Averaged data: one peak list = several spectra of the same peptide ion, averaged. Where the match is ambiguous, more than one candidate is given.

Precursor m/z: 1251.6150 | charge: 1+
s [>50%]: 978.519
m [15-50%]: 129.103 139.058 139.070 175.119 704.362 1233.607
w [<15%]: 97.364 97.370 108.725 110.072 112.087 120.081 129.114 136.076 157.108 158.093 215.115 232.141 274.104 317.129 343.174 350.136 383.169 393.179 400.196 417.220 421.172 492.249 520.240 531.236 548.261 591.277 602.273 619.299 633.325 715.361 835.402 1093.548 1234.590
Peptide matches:
  ASDFVLAMGQGR [almost certain, 99%]
Calculated mass: 1250.6078 Da | Cleavages seen: 9 of 11 | Organism: Escherichia coli | Residues the ladder does not order: A1-S2, G9-Q10
Annotated peaks: y1 +R at 175.119 | y2 +G at 232.141 | y4 +GQ at 417.220 | y5 +M at 548.261 | y6 +A at 619.299 | y9 +FVL at 978.519 | y10 +D at 1093.548 | b3 +ASD at 274.104 | b4 +F at 421.172 | b5 +V at 520.240 | b6 +L at 633.325 | b7 +A at 704.362 | b8 +M at 835.402 | y1-H2O at 157.108 | y6-NH3 at 602.273 | y7-NH3 at 715.361 | a4 at 393.179 | a5 at 492.249 | precursor-H2O at 1233.607 | precursor-NH3 at 1234.590 | int(MGQ) at 317.129 | int(SDF) at 350.136 | Imm-R-NH3 at 112.087 | Imm-F at 120.081 | Imm-R at 129.114

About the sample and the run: Sample origin: Escherichia coli. Which fragmentation method? HCD.